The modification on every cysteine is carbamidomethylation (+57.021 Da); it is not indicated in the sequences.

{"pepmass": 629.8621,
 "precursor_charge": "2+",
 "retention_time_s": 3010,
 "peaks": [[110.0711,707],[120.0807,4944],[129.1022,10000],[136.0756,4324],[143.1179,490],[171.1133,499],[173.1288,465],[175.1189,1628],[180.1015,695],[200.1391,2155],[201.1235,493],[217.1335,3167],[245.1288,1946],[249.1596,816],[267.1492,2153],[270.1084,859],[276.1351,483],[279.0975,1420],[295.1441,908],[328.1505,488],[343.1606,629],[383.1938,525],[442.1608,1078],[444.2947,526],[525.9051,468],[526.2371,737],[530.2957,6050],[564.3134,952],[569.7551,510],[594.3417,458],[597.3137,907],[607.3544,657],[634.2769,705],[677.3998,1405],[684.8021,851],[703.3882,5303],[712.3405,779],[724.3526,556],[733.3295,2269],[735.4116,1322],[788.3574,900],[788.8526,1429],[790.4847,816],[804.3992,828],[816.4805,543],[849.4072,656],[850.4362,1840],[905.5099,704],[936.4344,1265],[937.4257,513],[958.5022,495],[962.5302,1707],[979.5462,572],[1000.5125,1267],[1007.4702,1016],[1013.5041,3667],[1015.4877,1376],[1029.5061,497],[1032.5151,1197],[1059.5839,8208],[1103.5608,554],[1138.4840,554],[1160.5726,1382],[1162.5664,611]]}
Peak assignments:
175.1189 → y1 +R
564.3134 → y4 +EIF
677.3998 → y5 +I
790.4847 → y6 +L
905.5099 → y7 +D
962.5302 → y8 +G
1059.5839 → y9 +P
530.2957 → y9²⁺
594.3417 → y10²⁺ +K
200.1391 → b2 +AK
270.1084 → internal PGD
383.1938 → internal PGDL
120.0807 → imm. F
Match: AKPGDLIEIFR (99%)
Modifications: none; Elemental formula: C58H95N15O16; Theoretical neutral mass: 1257.7081 Da; Intensity explained: 31%; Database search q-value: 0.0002
Likely interfering peptide: FFQPTEMASHDFFQR, charge 3, m/z 629.95; its peaks: b2 295.1441, y4 597.3137, y5 712.3405, y7 936.4344, y8 1007.4702

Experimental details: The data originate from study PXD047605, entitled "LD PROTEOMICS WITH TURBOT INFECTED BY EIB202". The sample derives from Scophthalmus maximus. Recorded for this sample: material: liver lipid droplets; time: 48 hours post-injection; treatment: PBS injection (control). For digestion, trypsin was used. Run on Q Exactive HF, fragmented with HCD.